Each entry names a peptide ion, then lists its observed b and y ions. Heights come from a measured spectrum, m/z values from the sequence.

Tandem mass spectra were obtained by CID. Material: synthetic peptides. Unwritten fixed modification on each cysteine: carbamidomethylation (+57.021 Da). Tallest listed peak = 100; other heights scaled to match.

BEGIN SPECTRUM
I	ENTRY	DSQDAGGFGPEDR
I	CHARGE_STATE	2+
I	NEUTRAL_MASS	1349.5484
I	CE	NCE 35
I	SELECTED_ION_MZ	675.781
m/z (Th) | intensity | annotation
---: | ---: | ---:
290.146 | 5 | y2
331.125 | 4 | b3
446.152 | 11 | b4
516.241 | 26 | y4
517.189 | 31 | b5
573.263 | 100 | y5
574.210 | 29 | b6
574.752 | 25 | y11^2
618.268 | 5 | y12^2
631.232 | 10 | b7
720.331 | 22 | y6
777.353 | 32 | y7
778.300 | 57 | b8
834.374 | 90 | y8
835.322 | 34 | b9
905.411 | 27 | y9
1020.438 | 25 | y10
1061.417 | 5 | b11
1176.444 | 4 | b12
END SPECTRUM

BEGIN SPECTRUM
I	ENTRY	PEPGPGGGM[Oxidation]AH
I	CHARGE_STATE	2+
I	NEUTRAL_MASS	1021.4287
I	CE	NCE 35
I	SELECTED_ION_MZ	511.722
m/z (Th) | intensity | annotation
---: | ---: | ---:
227.114 | 23 | y2
321.637 | 6 | y7^2
350.148 | 2 | y8^2
381.177 | 3 | b4
398.674 | 100 | y9^2
431.171 | 2 | y4
463.195 | 4 | y10^2
478.230 | 1 | b5
488.192 | 2 | y5
642.266 | 5 | y7
699.288 | 4 | y8
796.341 | 79 | y9
867.367 | 3 | b10
END SPECTRUM

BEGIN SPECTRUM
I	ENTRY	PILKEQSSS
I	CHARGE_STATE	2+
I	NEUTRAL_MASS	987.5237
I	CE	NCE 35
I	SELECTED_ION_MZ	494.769
m/z (Th) | intensity | annotation
---: | ---: | ---:
193.082 | 5 | y2
211.144 | 30 | b2
280.114 | 2 | y3
324.228 | 10 | b3
355.216 | 2 | b6^2
389.701 | 7 | y7^2
398.732 | 7 | b7^2
408.173 | 3 | y4
442.248 | 48 | b8^2
446.243 | 3 | y8^2
452.323 | 8 | b4
537.215 | 2 | y5
581.366 | 4 | b5
665.310 | 21 | y6
709.424 | 11 | b6
778.394 | 100 | y7
796.456 | 12 | b7
883.488 | 4 | b8
891.478 | 9 | y8
END SPECTRUM

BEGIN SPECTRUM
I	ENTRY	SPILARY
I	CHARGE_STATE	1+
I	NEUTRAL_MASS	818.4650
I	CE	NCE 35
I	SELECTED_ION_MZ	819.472
m/z (Th) | intensity | annotation
---: | ---: | ---:
298.176 | 21 | b3
338.182 | 5 | y2
409.219 | 5 | y3
411.260 | 24 | b4
482.297 | 23 | b5
522.303 | 9 | y4
635.388 | 7 | y5
638.398 | 100 | b6
732.440 | 5 | y6
END SPECTRUM

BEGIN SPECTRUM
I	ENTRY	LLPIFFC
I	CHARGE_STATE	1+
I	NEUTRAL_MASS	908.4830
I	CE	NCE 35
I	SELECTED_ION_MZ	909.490
m/z (Th) | intensity | annotation
---: | ---: | ---:
326.117 | 2 | y2
437.312 | 2 | b4
473.185 | 11 | y3
584.381 | 14 | b5
683.322 | 100 | y5
731.449 | 29 | b6
END SPECTRUM

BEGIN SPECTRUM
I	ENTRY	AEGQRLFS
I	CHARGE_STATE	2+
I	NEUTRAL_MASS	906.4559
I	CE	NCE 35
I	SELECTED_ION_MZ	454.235
m/z (Th) | intensity | annotation
---: | ---: | ---:
201.087 | 30 | b2
253.118 | 26 | y2
258.108 | 5 | b3
325.685 | 1 | y5^2
328.180 | 3 | b6^2
354.195 | 12 | y6^2
366.202 | 15 | y3
386.167 | 5 | b4
401.714 | 100 | b7^2
418.717 | 20 | y7^2
522.303 | 8 | y4
542.268 | 13 | b5
650.362 | 5 | y5
655.352 | 35 | b6
707.383 | 68 | y6
802.421 | 17 | b7
END SPECTRUM

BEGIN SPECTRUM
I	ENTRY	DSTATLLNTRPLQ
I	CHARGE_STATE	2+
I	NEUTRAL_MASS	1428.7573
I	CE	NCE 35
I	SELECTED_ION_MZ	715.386
m/z (Th) | intensity | annotation
---: | ---: | ---:
260.160 | 2 | y2
357.213 | 54 | y3
375.151 | 2 | b4
476.199 | 3 | b5
513.314 | 23 | y4
528.314 | 2 | y9^2
537.283 | 1 | b10^2
563.833 | 1 | y10^2
585.809 | 2 | b11^2
589.283 | 14 | b6
614.362 | 22 | y5
642.351 | 10 | b12^2
657.872 | 4 | y12^2
702.367 | 21 | b7
728.405 | 41 | y6
816.410 | 8 | b8
841.489 | 37 | y7
917.457 | 13 | b9
954.573 | 11 | y8
1055.621 | 13 | y9
1073.559 | 100 | b10
1126.658 | 2 | y10
1170.611 | 2 | b11
1283.695 | 11 | b12
END SPECTRUM